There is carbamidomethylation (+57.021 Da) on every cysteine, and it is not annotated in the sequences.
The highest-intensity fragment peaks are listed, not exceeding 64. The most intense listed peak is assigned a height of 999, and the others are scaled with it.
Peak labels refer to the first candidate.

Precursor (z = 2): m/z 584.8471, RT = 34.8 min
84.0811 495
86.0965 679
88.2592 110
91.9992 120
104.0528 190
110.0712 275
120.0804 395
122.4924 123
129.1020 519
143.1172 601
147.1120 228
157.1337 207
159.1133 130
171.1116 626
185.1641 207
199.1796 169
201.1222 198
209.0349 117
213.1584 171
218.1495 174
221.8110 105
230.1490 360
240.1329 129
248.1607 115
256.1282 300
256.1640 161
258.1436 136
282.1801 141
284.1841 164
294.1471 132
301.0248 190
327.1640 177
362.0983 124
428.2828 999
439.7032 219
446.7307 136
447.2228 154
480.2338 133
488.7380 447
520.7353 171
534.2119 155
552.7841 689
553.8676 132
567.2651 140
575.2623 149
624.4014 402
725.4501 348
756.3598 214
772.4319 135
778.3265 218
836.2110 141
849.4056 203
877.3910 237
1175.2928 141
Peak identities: 84.0811 imm. K-17, 86.0965 imm. L/I, 129.1020 y1-18, 143.1172 a2, 147.1120 y1, 171.1116 b2, 201.1222 y2-17, 218.1495 y2, 230.1490 a3, 240.1329 b3-18, 258.1436 b3, 282.1801 internal-PLA, 327.1640 b4-18, 428.2828 y4, 624.4014 y6, 725.4501 y7
Candidate sequences:
* VASSVTPVPLAK - very strong, 99%
Modifications: none | Molecular formula: C53H93N13O16 | Intensity explained: 46% | Bond coverage: 7 of 11 | Protein match: Uncharacterized protein (NITMOv2_4221, A0A0K2GI29) | Residues: 156-167 | Precursor neutral mass: 1167.680 Da | Stretches of unproven order: V1-A2, S4-V5, P7-V8, P9-L10

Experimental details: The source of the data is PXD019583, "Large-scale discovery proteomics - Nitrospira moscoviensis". Taxonomy: Nitrospira moscoviensis. Recorded for this sample: run type: fraction series; strain: M-1; genome: NZ_CP011801.1; material: cells; medium: NOB mineral salts medium with nitrite; setting: membrane bioreactor, steady state; extract: soluble protein fraction, high pH reversed-phase fractionated; fraction: high pH fraction 6. Digested with trypsin. Which instrument? Q Exactive.